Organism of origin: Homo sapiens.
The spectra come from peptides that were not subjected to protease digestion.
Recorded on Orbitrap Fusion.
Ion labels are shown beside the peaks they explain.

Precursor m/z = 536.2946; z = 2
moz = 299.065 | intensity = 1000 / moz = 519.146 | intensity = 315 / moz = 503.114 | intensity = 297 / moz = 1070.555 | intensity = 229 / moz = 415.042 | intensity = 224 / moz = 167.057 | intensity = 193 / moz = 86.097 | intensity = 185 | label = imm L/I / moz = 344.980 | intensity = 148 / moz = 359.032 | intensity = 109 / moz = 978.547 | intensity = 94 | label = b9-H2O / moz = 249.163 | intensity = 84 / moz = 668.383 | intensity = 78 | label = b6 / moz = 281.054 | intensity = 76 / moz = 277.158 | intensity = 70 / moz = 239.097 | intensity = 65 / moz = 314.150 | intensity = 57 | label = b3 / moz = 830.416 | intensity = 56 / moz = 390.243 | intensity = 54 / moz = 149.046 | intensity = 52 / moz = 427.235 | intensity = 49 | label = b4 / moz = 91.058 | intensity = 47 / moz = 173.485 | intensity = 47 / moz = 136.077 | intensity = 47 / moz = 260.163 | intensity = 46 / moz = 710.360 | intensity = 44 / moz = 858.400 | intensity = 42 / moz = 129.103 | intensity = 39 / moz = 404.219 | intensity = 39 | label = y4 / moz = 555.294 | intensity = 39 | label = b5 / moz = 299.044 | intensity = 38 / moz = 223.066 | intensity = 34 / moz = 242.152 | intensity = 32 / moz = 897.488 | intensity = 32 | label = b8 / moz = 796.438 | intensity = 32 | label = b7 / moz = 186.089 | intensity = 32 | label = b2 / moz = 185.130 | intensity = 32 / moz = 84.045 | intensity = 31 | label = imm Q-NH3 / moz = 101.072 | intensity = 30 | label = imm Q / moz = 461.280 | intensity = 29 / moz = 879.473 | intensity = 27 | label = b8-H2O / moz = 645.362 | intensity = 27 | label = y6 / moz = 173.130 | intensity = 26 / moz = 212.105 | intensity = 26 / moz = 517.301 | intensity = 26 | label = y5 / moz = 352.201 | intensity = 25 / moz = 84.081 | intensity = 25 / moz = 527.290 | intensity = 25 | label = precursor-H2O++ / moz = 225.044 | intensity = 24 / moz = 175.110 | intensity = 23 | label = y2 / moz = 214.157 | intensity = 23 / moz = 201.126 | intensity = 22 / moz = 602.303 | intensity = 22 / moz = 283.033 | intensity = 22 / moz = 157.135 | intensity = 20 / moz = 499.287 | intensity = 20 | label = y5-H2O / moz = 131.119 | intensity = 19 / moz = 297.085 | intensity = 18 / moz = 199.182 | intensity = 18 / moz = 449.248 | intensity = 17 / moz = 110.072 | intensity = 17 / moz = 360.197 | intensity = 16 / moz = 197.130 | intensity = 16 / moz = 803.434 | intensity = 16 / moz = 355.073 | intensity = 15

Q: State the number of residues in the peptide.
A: A total of 10 residues.

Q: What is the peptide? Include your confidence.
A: GQQIQIQTVG 0.99

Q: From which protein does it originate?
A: Transcriptional regulator QRICH1 (QRICH1, Q2TAL8), residues 208 to 217.

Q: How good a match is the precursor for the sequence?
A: By calculation the m/z is 536.2933, which means an error of +2.4 ppm.

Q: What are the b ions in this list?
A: b2, b3, b4, b5, b6, b7 and b8.